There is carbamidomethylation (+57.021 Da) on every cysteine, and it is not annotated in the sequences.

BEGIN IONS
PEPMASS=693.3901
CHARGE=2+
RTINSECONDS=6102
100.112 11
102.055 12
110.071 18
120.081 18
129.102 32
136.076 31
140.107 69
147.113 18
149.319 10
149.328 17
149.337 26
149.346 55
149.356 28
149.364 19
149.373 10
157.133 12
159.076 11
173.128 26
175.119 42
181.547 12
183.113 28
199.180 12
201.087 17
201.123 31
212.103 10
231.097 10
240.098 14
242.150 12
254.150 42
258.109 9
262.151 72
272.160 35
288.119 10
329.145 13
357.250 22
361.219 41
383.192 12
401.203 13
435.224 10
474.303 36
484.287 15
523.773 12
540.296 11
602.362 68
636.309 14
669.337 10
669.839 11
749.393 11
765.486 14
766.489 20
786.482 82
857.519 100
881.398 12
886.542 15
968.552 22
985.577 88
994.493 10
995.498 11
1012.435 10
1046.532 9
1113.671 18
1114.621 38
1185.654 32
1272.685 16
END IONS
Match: LSAEQAK(prop)QLVSR - very likely, 90%
Formula: C59H104N18O20 | Calculated monoisotopic mass: 1384.7674 Da | Explained intensity: 60% | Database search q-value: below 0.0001 | Source protein: Cell cycle and apoptosis regulator protein 2 (CCAR2, Q8N163) | Residues: 736-747 | Order not shown by the fragments: none
Annotated peaks:
ion	m/z
y7	857.519
y8	985.577
y6	786.482
y2	262.151
y5	602.362
y1	175.119
b3-H2O	254.150
y3	361.219
y9	1114.621
y4	474.303
b3	272.160
y10	1185.654
b2	201.123
b2-H2O	183.113
a2	173.128
y8-NH3	968.552
internal AE	201.087
y11	1272.685
y8-H2O++	484.287
internal EQ-H2O	240.098
b4	401.203
internal AEQ	329.145
b4-H2O	383.192
imm E	102.055
internal QL	242.150
internal SA	159.076
internal SAE	288.119
internal EQ	258.109

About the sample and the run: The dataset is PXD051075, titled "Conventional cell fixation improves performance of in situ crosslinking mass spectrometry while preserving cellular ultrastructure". The study's record names Escherichia coli and Homo sapiens. The sample: strain: A549; material: cells; treatment: 4% formaldehyde fixation; dose: 1 mM labeling reagent; time: 30 min labeling; medium: Ham's F-12K with 10% FBS. Proteolytic enzyme: trypsin. Fragmentation was carried out by HCD, with Orbitrap Eclipse as the instrument.